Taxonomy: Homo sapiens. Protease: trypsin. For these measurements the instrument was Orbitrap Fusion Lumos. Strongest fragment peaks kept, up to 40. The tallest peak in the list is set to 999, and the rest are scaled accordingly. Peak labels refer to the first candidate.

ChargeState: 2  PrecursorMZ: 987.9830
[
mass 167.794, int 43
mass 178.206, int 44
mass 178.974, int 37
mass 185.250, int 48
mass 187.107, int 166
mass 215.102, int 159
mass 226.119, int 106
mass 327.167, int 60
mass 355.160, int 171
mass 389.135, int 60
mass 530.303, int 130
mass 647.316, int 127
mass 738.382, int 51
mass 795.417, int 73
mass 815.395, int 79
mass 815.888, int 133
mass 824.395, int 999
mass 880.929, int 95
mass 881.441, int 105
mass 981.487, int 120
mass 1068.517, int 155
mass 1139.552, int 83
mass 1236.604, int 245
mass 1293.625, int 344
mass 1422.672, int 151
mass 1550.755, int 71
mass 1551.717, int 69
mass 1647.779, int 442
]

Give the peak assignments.
530.303 -> y_5, 795.417 -> y_8, 981.487 -> y_10, 1068.517 -> y_11, 1139.552 -> y_12, 1236.604 -> y_13, 1293.625 -> y_14, 647.316 -> y_14^2+, 1422.672 -> y_15, 1647.779 -> y_18, 824.395 -> y_18^2+, 880.929 -> y_19^2+, 215.102 -> b_2, 815.395 -> y_18-H2O^2+, 187.107 -> a_2, 226.119 -> PGA internal, 355.160 -> PGAE internal

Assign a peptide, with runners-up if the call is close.
- DVLPGAEGPASGEGHAGNLAR (prob. 0.99)

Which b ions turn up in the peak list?
b2.

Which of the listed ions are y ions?
y5, y8, y10, y11, y12, y13, y14, y15, y18 and y19.

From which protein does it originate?
ATP-binding cassette sub-family A member 2 (ABCA2, Q9BZC7), residues 1341 to 1361.

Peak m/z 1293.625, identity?
What appears at m/z 1293.625 is y_14, namely the last 14 residues (GPASGEGHAGNLAR), charge 1+.